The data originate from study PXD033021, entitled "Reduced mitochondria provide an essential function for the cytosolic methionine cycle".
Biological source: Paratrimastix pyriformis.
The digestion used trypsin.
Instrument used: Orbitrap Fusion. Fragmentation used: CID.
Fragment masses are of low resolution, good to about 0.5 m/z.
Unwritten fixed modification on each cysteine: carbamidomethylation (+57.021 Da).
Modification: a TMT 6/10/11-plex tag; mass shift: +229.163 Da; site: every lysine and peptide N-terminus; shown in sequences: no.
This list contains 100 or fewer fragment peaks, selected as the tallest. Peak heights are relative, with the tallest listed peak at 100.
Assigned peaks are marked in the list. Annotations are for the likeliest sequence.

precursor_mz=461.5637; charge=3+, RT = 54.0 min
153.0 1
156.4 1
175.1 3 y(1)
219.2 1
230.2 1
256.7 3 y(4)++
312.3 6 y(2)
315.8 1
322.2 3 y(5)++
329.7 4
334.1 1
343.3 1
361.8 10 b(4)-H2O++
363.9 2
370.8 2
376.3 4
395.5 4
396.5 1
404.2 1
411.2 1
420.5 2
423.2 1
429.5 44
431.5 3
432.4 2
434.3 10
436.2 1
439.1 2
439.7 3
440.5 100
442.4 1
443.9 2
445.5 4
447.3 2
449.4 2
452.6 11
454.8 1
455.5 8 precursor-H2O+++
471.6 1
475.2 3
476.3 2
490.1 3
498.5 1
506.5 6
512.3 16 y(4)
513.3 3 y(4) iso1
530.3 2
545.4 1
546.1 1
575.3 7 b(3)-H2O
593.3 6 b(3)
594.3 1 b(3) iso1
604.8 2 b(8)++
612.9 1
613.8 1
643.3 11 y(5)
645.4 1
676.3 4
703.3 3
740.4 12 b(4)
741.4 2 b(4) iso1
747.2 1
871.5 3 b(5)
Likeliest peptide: LYSM[Oxidation]MAEHR (99%)
Mods: oxidation on M4
Error: +0.5 ppm
Share of listed intensity explained: 28%
Cleavages seen: 5 of 8
Measured neutral mass: 1381.669 Da
Residues the ladder does not order: L1-S3, A6-E7